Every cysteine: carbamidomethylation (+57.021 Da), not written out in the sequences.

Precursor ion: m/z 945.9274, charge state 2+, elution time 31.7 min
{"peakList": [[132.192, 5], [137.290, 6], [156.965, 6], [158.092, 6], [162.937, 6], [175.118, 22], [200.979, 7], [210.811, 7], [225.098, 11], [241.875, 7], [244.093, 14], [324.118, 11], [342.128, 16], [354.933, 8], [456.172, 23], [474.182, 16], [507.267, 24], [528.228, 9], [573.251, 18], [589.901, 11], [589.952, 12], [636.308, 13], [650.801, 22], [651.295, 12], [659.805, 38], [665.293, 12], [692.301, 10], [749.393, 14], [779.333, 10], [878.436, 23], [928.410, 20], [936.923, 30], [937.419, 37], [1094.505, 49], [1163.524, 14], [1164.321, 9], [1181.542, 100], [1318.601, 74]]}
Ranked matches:
1. ETENVHSSEEIENAFR - 99%
PTMs: none | Formula: C78H119N23O32 | Calculated mass: 1889.8391 Da | Error: +0.6 ppm | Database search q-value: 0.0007 | Observed mass: 1889.840 Da | Stretches of unproven order: E1-N4, S8-E9, N13-F15
Peak annotations:
| m/z | ion |
|---|---|
| 175.118 | y1 |
| 507.267 | y4 |
| 636.308 | y5 |
| 749.393 | y6 |
| 878.436 | y7 |
| 1094.505 | y9 |
| 1181.542 | y10 |
| 1318.601 | y11 |
| 659.805 | y11^2 |
| 474.182 | b4 |
| 573.251 | b5 |
| 158.092 | y1-NH3 |
| 1163.524 | y10-H2O |
| 650.801 | y11-H2O^2 |
| 651.295 | y11-NH3^2 |
| 342.128 | b3-H2O |
| 456.172 | b4-H2O |
| 692.301 | b6-H2O |
| 779.333 | b7-H2O |
| 936.923 | parent-H2O^2 |
| 937.419 | parent-NH3^2 |
| 225.098 | internal-HS |
| 244.093 | internal-EN |

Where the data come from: For digestion, trypsin was used. Recorded on Orbitrap Fusion.